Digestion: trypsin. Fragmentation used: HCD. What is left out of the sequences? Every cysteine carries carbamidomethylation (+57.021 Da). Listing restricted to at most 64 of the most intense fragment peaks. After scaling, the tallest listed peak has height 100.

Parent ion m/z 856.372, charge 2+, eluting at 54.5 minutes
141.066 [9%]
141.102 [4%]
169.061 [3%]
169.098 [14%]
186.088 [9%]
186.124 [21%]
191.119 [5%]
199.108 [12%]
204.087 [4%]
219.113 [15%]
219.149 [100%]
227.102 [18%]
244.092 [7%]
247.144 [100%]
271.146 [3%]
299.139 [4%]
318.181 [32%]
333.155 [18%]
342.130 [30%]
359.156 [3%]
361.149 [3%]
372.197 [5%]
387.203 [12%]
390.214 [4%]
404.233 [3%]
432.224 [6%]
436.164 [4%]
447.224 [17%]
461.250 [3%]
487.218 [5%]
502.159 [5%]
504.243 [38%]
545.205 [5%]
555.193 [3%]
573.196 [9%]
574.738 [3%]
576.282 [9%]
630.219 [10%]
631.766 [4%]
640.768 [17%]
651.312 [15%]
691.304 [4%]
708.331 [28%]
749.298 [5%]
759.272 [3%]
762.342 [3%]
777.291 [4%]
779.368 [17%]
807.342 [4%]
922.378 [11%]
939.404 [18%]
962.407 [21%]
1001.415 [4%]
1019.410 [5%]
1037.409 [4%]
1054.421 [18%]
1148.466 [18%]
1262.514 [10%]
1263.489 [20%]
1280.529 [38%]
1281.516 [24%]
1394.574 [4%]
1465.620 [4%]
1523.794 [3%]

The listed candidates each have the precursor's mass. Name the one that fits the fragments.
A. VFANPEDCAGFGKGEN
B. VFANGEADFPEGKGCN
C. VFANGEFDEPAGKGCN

Answer: A (VFANPEDCAGFGKGEN). Totals of matched b and y ions: 14 for A, 7 for B and 7 for C.

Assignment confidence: high, 99%
Peak labels: 447.22 (y4), 504.24 (y5), 651.31 (y6), 708.33 (y7), 779.37 (y8), 939.40 (y9), 1054.42 (y10), 1280.53 (y12), 640.77 (y12^2), 1394.57 (y13), 1465.62 (y14), 247.14 (b2), 318.18 (b3), 432.22 (b4), 244.09 (y2-H2O), 487.22 (y5-NH3), 691.30 (y7-NH3), 762.34 (y8-NH3), 922.38 (y9-NH3), 1037.41 (y10-NH3), 1262.51 (y12-H2O), 1263.49 (y12-NH3), 631.77 (y12-H2O^2), 219.15 (a2), 404.23 (a4), 186.09 (int. AN), 186.12 (int. GK), 191.12 (int. FA-CO), 199.11 (int. PE-CO), 219.11 (int. FA), 227.10 (int. PE), 333.16 (int. FAN), 342.13 (int. PED), 390.21 (int. GFGK), 436.16 (int. CAGF), 502.16 (int. PEDC), 573.20 (int. PEDCA), 630.22 (int. PEDCAG)